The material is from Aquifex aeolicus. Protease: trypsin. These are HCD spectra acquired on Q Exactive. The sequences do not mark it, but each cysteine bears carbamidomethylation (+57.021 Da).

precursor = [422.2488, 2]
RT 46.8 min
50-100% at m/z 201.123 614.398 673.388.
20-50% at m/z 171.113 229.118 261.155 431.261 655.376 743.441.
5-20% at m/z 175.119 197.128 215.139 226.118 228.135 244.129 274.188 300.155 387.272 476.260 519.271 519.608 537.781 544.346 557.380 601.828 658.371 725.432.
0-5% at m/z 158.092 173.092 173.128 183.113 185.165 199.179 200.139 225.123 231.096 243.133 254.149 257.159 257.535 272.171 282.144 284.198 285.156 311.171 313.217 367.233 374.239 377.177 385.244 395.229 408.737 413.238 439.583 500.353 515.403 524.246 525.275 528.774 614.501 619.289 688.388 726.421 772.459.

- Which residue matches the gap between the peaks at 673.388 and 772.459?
  It works out to 99.071, which fits valine (V) (residue mass 99.068).

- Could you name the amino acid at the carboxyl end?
  K, lysine.

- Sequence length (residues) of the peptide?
  Length: 8 residues.

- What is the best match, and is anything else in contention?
  AVELGINK
P(correct): 99%

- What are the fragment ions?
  [(171.113, "b2"), (244.129, "y2-17"), (261.155, "y2"), (282.144, "b3-18"), (284.198, "internal LGI"), (285.156, "internal GIN"), (300.155, "b3"), (374.239, "y3"), (385.244, "a4"), (395.229, "b4-18"), (413.238, "b4"), (431.261, "y4"), (544.346, "y5"), (655.376, "y6-18"), (673.388, "y6"), (772.459, "y7")]
Probably co-isolated: VEGGIIVR (2+, m/z 421.76): y1 175.119, b2 229.118, y2 274.188, y3 387.272, y4 500.353, y5 557.380, y6 614.398, y7 743.441